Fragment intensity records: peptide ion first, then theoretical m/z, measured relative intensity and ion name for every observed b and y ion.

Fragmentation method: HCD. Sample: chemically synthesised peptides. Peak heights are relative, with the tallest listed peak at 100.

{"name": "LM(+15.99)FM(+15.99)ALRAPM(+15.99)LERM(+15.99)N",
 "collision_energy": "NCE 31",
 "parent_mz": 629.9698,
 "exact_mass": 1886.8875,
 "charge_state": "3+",
 "peaks": [[133.061, 5, "y1"], [261.127, 50, "b2"], [408.195, 9, "b3"], [436.197, 3, "y3"], [448.230, 3, "b7^2"], [461.710, 7, "y7^2"], [483.749, 4, "b8^2"], [555.231, 3, "b4"], [575.279, 12, "y9^2"], [626.268, 1, "b5"], [631.821, 16, "y10^2"], [667.339, 35, "y11^2"], [678.324, 3, "y5"], [740.857, 28, "y12^2"], [814.391, 100, "y13^2"], [887.909, 8, "y14^2"], [922.412, 4, "y7"], [993.449, 1, "y8"]]}

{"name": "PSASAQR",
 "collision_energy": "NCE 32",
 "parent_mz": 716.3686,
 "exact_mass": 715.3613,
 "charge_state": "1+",
 "peaks": [[175.119, 100, "y1"], [185.092, 15, "b2"], [256.129, 20, "b3"], [303.178, 16, "y2"], [343.161, 33, "b4"], [374.215, 14, "y3"], [414.198, 24, "b5"], [461.247, 9, "y4"], [532.284, 14, "y5"], [542.257, 33, "b6"]]}

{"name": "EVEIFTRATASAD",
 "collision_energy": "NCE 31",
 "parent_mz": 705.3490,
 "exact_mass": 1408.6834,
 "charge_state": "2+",
 "peaks": [[134.045, 14, "y1"], [205.082, 28, "y2"], [229.118, 35, "b2"], [292.114, 9, "y3"], [358.161, 48, "b3"], [363.151, 4, "y4"], [471.245, 8, "b4"], [691.337, 11, "y7"], [792.385, 37, "y8"], [875.462, 5, "b7"], [939.453, 100, "y9"], [946.499, 7, "b8"], [1047.547, 10, "b9"], [1052.537, 46, "y10"], [1118.584, 14, "b10"], [1181.580, 52, "y11"], [1205.616, 13, "b11"]]}

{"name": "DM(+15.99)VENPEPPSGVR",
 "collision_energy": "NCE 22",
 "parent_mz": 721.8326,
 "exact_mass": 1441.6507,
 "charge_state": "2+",
 "peaks": [[175.119, 4, "y1"], [263.070, 32, "b2"], [331.209, 4, "y3"], [362.138, 27, "b3"], [419.725, 2, "y8^2"], [476.746, 2, "y9^2"], [491.181, 29, "b4"], [515.294, 5, "y5"], [590.801, 5, "y11^2"], [605.224, 43, "b5"], [612.346, 84, "y6"], [664.319, 2, "y12^2"], [702.276, 2, "b6"], [741.389, 6, "y7"], [831.319, 32, "b7"], [838.442, 100, "y8"], [928.372, 2, "b8"], [952.485, 44, "y9"], [1081.527, 25, "y10"], [1180.596, 12, "y11"], [1268.546, 3, "b12"]]}

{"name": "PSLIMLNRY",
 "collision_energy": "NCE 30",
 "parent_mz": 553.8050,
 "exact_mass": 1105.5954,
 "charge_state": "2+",
 "peaks": [[185.092, 47, "b2"], [298.176, 59, "b3"], [338.182, 2, "y2"], [411.260, 18, "b4"], [452.225, 16, "y3"], [463.268, 5, "b8^2"], [542.301, 5, "b5"], [565.309, 34, "y4"], [655.385, 1, "b6"], [696.350, 100, "y5"], [809.434, 67, "y6"], [922.518, 44, "y7"], [1009.550, 52, "y8"]]}

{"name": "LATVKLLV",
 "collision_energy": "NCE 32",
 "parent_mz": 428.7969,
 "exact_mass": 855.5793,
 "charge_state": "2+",
 "peaks": [[118.086, 47, "y1"], [185.128, 100, "b2"], [231.170, 18, "y2"], [286.176, 14, "b3"], [286.213, 1, "y5^2"], [336.736, 3, "y6^2"], [344.254, 5, "y3"], [370.257, 4, "b7^2"], [385.245, 8, "b4"], [472.349, 78, "y4"], [513.340, 68, "b5"], [571.418, 24, "y5"], [626.424, 67, "b6"], [672.465, 40, "y6"], [739.508, 8, "b7"], [743.503, 23, "y7"]]}